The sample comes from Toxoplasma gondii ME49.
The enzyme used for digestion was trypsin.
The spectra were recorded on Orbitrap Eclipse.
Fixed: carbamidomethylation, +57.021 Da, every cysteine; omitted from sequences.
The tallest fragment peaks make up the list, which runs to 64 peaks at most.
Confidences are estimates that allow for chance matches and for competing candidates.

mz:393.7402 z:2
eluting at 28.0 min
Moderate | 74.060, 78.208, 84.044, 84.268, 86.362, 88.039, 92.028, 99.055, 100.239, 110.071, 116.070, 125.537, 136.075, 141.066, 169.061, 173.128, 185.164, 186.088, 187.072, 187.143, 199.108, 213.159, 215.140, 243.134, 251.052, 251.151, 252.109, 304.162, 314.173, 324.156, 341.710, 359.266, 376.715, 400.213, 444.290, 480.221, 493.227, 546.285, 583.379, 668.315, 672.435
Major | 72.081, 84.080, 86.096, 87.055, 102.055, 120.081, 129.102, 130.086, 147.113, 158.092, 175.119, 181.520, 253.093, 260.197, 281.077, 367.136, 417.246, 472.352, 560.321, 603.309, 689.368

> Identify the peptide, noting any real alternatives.
NAELVLK
Probability correct: 0.99
Lower-ranked matches: -

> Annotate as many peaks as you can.
147.113 y1
260.197 y2
359.266 y3
472.352 y4
672.435 y6
186.088 b2
129.102 y1-18
130.086 y1-17
583.379 y5-18
169.061 b2-17
87.055 a1
158.092 a2
314.173 AEL internal
72.081 imm. V
84.044 imm. E-18
84.080 imm. K-17
86.096 imm. L/I
102.055 imm. E

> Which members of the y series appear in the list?
y1, y2, y3, y4 and y6.

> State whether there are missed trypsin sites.
None.